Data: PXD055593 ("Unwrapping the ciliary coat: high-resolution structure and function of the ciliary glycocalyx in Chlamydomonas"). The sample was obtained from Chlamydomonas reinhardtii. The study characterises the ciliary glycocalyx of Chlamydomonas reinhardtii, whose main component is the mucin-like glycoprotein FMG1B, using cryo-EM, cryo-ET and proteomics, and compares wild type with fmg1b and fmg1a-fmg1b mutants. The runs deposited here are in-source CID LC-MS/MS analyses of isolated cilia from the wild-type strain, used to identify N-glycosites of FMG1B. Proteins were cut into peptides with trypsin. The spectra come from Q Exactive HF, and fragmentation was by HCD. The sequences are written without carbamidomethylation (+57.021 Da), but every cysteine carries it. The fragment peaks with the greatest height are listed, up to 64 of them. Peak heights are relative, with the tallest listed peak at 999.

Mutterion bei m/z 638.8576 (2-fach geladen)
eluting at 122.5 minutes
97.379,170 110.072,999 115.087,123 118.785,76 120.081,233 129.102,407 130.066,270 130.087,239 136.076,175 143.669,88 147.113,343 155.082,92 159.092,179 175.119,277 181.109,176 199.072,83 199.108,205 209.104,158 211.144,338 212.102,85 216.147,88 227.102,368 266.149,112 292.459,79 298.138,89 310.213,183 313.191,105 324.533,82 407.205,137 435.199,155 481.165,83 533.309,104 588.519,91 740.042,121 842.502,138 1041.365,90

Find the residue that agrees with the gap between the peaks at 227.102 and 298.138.
The observed gap, 71.036, agrees with the residue mass of alanine (A), 71.037.

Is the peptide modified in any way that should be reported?
The answer is no.

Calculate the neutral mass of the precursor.
In daltons, 1275.701, from (m/z − 1.00728) × 2.

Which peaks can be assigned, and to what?
y1+ 147.113, y4+ 533.309, b2+ 227.102, b3+ 298.138, b4+ 435.199, y1-H2O+ 129.102, y1-NH3+ 130.087, a2+ 199.108, a4+ 407.205, int. AH-CO 181.109, int. AH 209.104, int. PL 211.144, int. PLV 310.213, immonium H 110.072, immonium W 159.092

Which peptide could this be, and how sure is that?
PEAHPLVWSLK
Confidence: high, 99%
Runners-up: -

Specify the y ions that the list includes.
y1 and y4.

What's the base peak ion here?
You are looking at immonium H at m/z 110.072, which corresponds to the immonium ion of histidine.

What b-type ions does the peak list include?
b2, b3 and b4.

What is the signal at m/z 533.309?
m/z 533.309 is assigned as y4+, that is, the last 4 residues (WSLK), charge 1+.